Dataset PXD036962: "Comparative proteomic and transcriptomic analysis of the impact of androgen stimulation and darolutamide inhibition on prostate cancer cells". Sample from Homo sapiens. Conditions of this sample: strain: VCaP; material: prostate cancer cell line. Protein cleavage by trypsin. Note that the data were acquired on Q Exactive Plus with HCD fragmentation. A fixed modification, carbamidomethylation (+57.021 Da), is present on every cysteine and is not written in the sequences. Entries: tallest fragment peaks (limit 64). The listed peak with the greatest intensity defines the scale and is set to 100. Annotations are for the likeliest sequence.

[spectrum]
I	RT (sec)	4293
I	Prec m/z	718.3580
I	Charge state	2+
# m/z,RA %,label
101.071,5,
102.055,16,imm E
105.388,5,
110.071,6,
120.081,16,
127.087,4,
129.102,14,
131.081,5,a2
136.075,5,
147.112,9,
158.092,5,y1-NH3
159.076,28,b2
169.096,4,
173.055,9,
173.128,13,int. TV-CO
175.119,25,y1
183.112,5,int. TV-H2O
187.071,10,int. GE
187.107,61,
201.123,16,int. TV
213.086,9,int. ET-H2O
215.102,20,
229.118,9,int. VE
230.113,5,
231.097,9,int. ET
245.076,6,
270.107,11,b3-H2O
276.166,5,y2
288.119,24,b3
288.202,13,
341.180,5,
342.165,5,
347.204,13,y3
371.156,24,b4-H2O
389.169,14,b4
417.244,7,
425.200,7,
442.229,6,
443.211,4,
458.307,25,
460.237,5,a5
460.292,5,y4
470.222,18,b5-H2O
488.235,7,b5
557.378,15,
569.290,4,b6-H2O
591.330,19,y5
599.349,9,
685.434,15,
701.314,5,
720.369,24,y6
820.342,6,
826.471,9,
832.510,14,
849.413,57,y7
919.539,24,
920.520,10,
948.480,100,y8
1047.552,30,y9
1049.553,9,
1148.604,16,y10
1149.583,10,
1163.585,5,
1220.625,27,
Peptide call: TGETVVEEMIATR (secure)
Precursor mass error: -0.7 ppm; Share of listed intensity explained: 57%; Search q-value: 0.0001; Source protein: PHD finger protein 3 (PHF3, Q92576); Protein positions: 304-316; Species: Homo sapiens